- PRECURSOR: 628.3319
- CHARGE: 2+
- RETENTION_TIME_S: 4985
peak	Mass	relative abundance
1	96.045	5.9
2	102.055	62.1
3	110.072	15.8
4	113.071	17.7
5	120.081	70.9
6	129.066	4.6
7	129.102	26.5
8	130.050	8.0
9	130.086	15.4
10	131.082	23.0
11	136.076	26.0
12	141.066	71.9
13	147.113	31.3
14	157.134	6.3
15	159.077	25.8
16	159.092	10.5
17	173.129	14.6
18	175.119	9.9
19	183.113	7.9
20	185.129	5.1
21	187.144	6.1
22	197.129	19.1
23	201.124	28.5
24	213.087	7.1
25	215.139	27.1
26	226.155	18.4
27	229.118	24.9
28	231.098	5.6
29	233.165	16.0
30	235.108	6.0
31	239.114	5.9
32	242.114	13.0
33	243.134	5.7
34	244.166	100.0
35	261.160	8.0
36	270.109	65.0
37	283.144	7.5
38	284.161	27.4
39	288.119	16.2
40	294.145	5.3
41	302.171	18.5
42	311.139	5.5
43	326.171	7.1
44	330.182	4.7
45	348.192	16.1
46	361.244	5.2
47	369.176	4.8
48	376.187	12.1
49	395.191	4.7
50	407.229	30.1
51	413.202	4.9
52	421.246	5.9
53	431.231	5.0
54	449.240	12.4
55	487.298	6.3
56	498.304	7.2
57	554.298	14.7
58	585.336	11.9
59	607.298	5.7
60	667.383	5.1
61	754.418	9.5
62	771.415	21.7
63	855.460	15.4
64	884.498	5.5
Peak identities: y1 147.113; y2 244.166; y3 407.229; y4 554.298; y5 667.383; y6 754.418; y7 855.460; b2 159.077; b3 288.119; y1-H2O 129.102; y1-NH3 130.086; y2-H2O 226.155; b2-H2O 141.066; b3-H2O 270.109; a2 131.082; internal SI-CO 173.129; internal SI-H2O 183.113; internal IT-CO 187.144; internal IT-H2O 197.129; internal SI 201.124; internal TE-H2O 213.087; internal IT 215.139; internal TE 231.098; internal IF-CO 233.165; internal EI 243.134; internal IF 261.160; internal FY-CO 283.144; internal ITS-H2O 284.161; internal ITS 302.171; internal FY 311.139; internal SIF-H2O 330.182; internal SIF 348.192; internal TSIF 449.240; imm(E) 102.055; imm(F) 120.081; imm(Y) 136.076
Possible peptides:
  GTEITSIFYPK (firm)
PTMs: none | Monoisotopic mass: 1254.6496 Da | Mass error: -0.3 ppm | Share of listed intensity explained: 78% | Backbone bonds with an ion: 9 of 10 | Neutral mass: 1254.649 Da | Residues the ladder does not order: G1-T2

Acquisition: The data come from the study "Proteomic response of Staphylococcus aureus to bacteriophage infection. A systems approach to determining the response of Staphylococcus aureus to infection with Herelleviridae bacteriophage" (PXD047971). Material from Staphylococcus aureus was analysed. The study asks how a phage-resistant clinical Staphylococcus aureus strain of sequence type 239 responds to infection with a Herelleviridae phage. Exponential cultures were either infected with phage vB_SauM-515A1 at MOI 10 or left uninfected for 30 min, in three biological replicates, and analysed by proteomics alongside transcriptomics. Protein cleavage by trypsin. The spectra were recorded on Q Exactive HF.